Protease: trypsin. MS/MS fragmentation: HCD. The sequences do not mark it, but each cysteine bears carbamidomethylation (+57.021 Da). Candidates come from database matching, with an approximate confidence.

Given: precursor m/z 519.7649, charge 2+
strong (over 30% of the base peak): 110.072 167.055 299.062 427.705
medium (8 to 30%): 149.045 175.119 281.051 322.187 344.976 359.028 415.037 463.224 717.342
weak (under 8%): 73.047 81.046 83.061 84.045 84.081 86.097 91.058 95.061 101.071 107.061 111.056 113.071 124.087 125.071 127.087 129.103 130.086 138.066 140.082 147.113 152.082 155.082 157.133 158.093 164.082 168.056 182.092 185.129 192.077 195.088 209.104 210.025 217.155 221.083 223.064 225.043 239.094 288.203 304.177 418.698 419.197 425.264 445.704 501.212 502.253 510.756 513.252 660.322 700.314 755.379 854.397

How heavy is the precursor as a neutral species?
Neutral mass: 1037.515 Da; formula: (m/z − 1.00728) × 2.

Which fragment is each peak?
86.10 -> imm L/I | 110.07 -> imm H | 157.13 -> a2 | 158.09 -> y1-NH3 | 175.12 -> y1 | 185.13 -> b2 | 304.18 -> b3-H2O | 322.19 -> b3 | 418.70 -> y7-H2O++ | 427.71 -> y7++ | 463.22 -> y8++ | 510.76 -> p-H2O++ | 513.25 -> y4 | 660.32 -> y5 | 700.31 -> y6-NH3 | 717.34 -> y6 | 854.40 -> y7

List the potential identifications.
LAHGFSNHR (near certain, 99%)

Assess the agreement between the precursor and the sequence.
-0.3 ppm, based on a calculated m/z of 519.7650.

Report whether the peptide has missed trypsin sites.
No site was missed.